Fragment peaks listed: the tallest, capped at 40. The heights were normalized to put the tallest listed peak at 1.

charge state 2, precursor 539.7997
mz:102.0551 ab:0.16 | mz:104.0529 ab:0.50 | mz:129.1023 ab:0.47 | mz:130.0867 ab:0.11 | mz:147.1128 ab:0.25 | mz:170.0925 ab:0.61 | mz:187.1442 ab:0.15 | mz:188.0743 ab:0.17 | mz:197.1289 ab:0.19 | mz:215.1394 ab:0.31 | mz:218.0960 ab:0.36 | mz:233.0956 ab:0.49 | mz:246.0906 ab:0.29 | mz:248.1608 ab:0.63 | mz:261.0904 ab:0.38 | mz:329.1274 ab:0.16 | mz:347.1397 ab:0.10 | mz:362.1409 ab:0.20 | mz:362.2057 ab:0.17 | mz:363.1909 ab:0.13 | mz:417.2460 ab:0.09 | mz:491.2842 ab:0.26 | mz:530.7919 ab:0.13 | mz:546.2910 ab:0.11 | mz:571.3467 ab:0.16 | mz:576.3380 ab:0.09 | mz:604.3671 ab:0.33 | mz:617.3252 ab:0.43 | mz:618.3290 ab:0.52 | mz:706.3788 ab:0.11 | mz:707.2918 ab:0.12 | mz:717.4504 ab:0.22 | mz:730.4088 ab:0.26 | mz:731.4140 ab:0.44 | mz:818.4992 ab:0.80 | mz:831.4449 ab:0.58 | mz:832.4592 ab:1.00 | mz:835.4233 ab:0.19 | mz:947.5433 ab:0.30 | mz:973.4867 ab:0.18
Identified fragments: {"y1": 147.11, "y2": 248.16, "y3": 363.19, "y4": 491.28, "y5": 604.37, "y6": 717.45, "y7": 818.50, "y8": 947.54, "b2": 261.09, "b3": 362.14, "y1-H2O": 129.10, "y1-NH3": 130.09, "a2": 233.10, "parent-H2O 2+": 530.79, "immonium E": 102.06, "immonium M": 104.05}
Proposed sequence: METLIKDTK - very likely, 90%
Mods: none
Formula: C46H83N11O16S
Bonds covered: 8 of 8
Protein match: Sulfate adenylyltransferase subunit 2 (Celly_1970, F0RD91)
Residues: 1-9
Organism: Cellulophaga lytica
Stretches of unproven order: none
Further peaks fit a co-eluting peptide: NMTIAEQAAK [z=2] - b2 246.09, b3 347.14, y4 417.25, y5 546.29, y6 617.33, y7 730.41

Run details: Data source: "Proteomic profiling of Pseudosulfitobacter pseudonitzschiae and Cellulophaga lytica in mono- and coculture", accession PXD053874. Organisms in this study: Cellulophaga lytica and Pseudosulfitobacter pseudonitzschiae. Conditions of this sample: material: cells from agar colonies; medium: RMAR agar (1.2% agar). The protein sample was treated with trypsin for digestion. The instrument in this experiment was Orbitrap Exploris 480; ions were fragmented by HCD.